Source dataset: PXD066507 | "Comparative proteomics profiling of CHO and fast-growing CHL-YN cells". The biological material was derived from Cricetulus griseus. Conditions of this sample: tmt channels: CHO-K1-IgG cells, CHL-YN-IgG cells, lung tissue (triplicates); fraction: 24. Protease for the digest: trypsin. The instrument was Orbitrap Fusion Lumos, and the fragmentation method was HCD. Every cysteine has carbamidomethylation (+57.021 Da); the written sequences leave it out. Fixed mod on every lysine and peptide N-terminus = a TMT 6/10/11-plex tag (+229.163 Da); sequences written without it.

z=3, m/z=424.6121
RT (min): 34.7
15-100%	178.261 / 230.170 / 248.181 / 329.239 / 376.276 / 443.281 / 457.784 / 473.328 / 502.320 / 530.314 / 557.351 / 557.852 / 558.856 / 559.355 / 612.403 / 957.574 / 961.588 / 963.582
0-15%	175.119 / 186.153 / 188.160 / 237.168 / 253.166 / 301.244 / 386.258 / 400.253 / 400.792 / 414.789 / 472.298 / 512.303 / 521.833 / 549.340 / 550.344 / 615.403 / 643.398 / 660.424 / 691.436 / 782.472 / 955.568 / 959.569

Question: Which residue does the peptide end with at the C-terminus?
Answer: Lysine [K].

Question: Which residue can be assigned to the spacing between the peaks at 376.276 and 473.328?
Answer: The gap equals 97.052 and corresponds to proline (P), which has a residue mass of 97.053.

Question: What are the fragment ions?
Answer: 376.28 [y1+ +K], 473.33 [y2+ +P], 237.17 [y2++], 472.30 [y6++], 329.24 [b1+ +V], 443.28 [b2+ +N], 530.31 [b3+ +S], 643.40 [b4+ +L], 400.25 [b5++ +R], 612.40 [y3-NH3+], 512.30 [b3-H2O+], 782.47 [b5-NH3+], 301.24 [a1+], 502.32 [a3+], 615.40 [a4+], 230.17 [intact tag]

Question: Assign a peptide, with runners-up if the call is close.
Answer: VNSLRPK
Assignment confidence: 99%
Close rivals: none

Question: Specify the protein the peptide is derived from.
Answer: G-patch domain and KOW motifs-containing protein (Gpkow, G3HNC0), residues 195 to 201; it is shared, with other genes numbering 1.

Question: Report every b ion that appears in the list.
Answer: b1, b2, b3, b4 and b5.